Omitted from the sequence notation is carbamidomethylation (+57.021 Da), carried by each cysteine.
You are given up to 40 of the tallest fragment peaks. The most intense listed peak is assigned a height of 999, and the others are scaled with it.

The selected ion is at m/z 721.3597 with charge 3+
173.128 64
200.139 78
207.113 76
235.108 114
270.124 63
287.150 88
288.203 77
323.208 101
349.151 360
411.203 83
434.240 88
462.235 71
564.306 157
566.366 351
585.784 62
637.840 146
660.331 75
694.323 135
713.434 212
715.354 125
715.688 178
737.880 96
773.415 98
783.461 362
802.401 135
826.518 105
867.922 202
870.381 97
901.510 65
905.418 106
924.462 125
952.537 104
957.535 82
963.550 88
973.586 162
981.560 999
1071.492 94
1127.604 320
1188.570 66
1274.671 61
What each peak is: [(1127.604, "y9"), (867.922, "y14++"), (715.688, "parent-NH3+++"), (564.306, "y9++"), (637.840, "y10++"), (802.401, "y13++"), (924.462, "y15++"), (715.354, "parent-H2O+++"), (773.415, "y6"), (870.381, "b7-H2O"), (737.880, "y12++"), (287.150, "a2"), (411.203, "b3-NH3"), (288.203, "y2"), (660.331, "y5"), (901.510, "y7"), (1274.671, "y10")]
First choice: QWIMEAEFPEKLNEEIR
Confidence: 99%
Mods: none
Calculated monoisotopic mass: 2161.0514 Da
Precursor mass error: +2.7 ppm
Share of listed intensity explained: 35%
Measured neutral mass: 2161.057 Da
Likely co-fragmented peptide: SFNIPTPPLDTLK/2 at m/z 721.90, with b2 235.108, b3 349.151, b4 462.235, y7 783.461, y9 981.560

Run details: Sample conditions: organism: Homo sapiens; method: Orbitrap Fusion Lumos, trypsin digest, EThcD. The peptides result from digestion with trypsin. Tandem mass spectra were obtained by HCD.